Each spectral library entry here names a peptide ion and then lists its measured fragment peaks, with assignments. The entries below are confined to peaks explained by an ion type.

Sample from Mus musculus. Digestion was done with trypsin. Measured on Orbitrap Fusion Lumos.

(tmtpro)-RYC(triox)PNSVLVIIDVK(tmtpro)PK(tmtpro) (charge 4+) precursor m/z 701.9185
#1 mz 136.076; h 16; assignment Y immonium
#2 mz 231.161; h 16; assignment b1²⁺
#3 mz 305.214; h 30; assignment tag ion
#4 mz 312.693; h 16; assignment b2²⁺
#5 mz 451.320; h 58; assignment y1
#6 mz 548.373; h 100; assignment y2
#7 mz 647.403; h 10; assignment int DVK(tmtpro)
#8 mz 760.502; h 12; assignment y8²⁺
#9 mz 775.372; h 59; assignment b3
#10 mz 958.473; h 10; assignment a5
#11 mz 980.673; h 23; assignment y3
#12 mz 986.467; h 20; assignment b5
#13 mz 1055.489; h 40; assignment b6-H2O
#14 mz 1073.500; h 19; assignment b6
#15 mz 1079.743; h 29; assignment y4
#16 mz 1194.769; h 32; assignment y5
#17 mz 1307.853; h 22; assignment y6
#18 mz 1420.937; h 28; assignment y7
Certainty: 90%

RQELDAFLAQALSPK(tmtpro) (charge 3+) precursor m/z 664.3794
#1 mz 120.081; h 31; assignment F immonium
#2 mz 157.133; h 3; assignment int LA-CO
#3 mz 185.128; h 3; assignment int LA
#4 mz 200.103; h 11; assignment int AQ
#5 mz 201.123; h 5; assignment int LS
#6 mz 271.140; h 3; assignment int AQA
#7 mz 305.214; h 16; assignment tag ion
#8 mz 313.187; h 4; assignment int LAQ
#9 mz 451.320; h 63; assignment y1
#10 mz 548.373; h 93; assignment y2
#11 mz 625.294; h 3; assignment b5-NH3
#12 mz 635.404; h 26; assignment y3
#13 mz 642.320; h 24; assignment b5
#14 mz 713.357; h 42; assignment b6
#15 mz 748.488; h 8; assignment y4
#16 mz 832.430; h 14; assignment a7
#17 mz 860.426; h 100; assignment b7
#18 mz 945.514; h 18; assignment a8
#19 mz 973.509; h 48; assignment b8
#20 mz 1016.552; h 14; assignment a9
#21 mz 1044.546; h 34; assignment b9
#22 mz 1144.608; h 4; assignment a10
#23 mz 1172.615; h 8; assignment b10
#24 mz 1215.646; h 12; assignment a11
#25 mz 1243.640; h 13; assignment b11
#26 mz 1425.736; h 5; assignment b13-H2O
Certainty: 99%

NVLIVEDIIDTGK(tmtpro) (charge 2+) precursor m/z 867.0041
#1 mz 186.123; h 70; assignment a2
#2 mz 214.118; h 82; assignment b2
#3 mz 299.208; h 9; assignment a3
#4 mz 305.214; h 54; assignment tag ion
#5 mz 327.202; h 100; assignment b3
#6 mz 344.145; h 12; assignment int VED
#7 mz 358.161; h 7; assignment int EDI
#8 mz 440.286; h 18; assignment b4
#9 mz 451.320; h 56; assignment y1
#10 mz 457.229; h 7; assignment int IVED
#11 mz 508.341; h 32; assignment y2
#12 mz 609.388; h 32; assignment y3
#13 mz 651.364; h 9; assignment b6-NH3
#14 mz 724.415; h 31; assignment y4
#15 mz 837.498; h 20; assignment y5
Certainty: 99%

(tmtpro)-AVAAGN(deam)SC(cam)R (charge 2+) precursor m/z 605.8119
#1 mz 112.087; h 13; assignment R-NH3 immonium
#2 mz 158.092; h 28; assignment y1-NH3
#3 mz 171.113; h 5; assignment int VA
#4 mz 175.119; h 100; assignment y1
#5 mz 220.075; h 7; assignment int SC(cam)-CO
#6 mz 248.070; h 25; assignment int SC(cam)
#7 mz 305.214; h 32; assignment tag ion
#8 mz 318.123; h 45; assignment y2-NH3
#9 mz 335.149; h 24; assignment y2
#10 mz 348.256; h 37; assignment a1
#11 mz 376.251; h 76; assignment b1
#12 mz 404.171; h 16; assignment y3-H2O
#13 mz 405.155; h 40; assignment y3-NH3
#14 mz 447.325; h 14; assignment a2
#15 mz 475.320; h 53; assignment b2
#16 mz 519.197; h 28; assignment y4-H2O
#17 mz 520.182; h 28; assignment y4-NH3
#18 mz 537.208; h 56; assignment y4
#19 mz 546.357; h 56; assignment b3
#20 mz 577.203; h 24; assignment y5-NH3
#21 mz 594.229; h 15; assignment y5
#22 mz 617.393; h 26; assignment b4
#23 mz 648.240; h 12; assignment y6-NH3
#24 mz 665.267; h 13; assignment y6
#25 mz 674.415; h 16; assignment b5
#26 mz 719.277; h 8; assignment y7-NH3
#27 mz 736.303; h 26; assignment y7
#28 mz 789.441; h 33; assignment b6
#29 mz 835.372; h 23; assignment y8
#30 mz 876.473; h 8; assignment b7
Certainty: 99%